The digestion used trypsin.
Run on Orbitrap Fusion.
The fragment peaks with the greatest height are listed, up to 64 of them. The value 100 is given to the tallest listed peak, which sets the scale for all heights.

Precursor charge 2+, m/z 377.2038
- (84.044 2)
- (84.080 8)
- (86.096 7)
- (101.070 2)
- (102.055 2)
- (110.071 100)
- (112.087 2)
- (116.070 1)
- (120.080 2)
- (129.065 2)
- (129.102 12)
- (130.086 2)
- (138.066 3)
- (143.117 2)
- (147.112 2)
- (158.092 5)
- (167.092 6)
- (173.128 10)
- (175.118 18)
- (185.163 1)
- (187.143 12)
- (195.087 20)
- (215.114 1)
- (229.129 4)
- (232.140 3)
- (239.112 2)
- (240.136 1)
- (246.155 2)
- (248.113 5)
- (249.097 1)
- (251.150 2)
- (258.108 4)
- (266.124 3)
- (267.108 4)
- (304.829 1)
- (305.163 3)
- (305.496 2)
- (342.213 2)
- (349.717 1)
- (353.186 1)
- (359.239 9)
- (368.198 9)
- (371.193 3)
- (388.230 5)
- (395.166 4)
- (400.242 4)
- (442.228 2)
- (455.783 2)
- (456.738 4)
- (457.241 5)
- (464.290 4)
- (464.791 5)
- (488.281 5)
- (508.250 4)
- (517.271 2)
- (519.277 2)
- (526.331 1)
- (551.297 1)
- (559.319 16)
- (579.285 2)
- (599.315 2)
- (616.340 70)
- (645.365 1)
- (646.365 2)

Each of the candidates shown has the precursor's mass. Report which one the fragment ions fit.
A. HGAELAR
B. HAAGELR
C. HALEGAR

Option A: HGAELAR. Count the b and y ions that match: 11 for A, 3 for B and 5 for C.

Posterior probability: 0.99
Assignments: y(1) 175.118, y(2) 246.155, y(3) 359.239, y(4) 488.281, y(5) 559.319, y(6) 616.340, b(2) 195.087, b(3) 266.124, b(4) 395.166, b(5) 508.250, b(6) 579.285, y(1)-NH3 158.092, y(2)-NH3 229.129, y(3)-NH3 342.213, y(6)-NH3 599.315, b(3)-H2O 248.113, a(2) 167.092, prec-H2O^2 368.198, internal-GA-CO 101.070, internal-GA 129.065, internal-GAE 258.108, internal-GAEL 371.193, imm(E-H2O) 84.044, imm(L/I) 86.096, imm(E) 102.055, imm(H) 110.071, imm(R-NH3) 112.087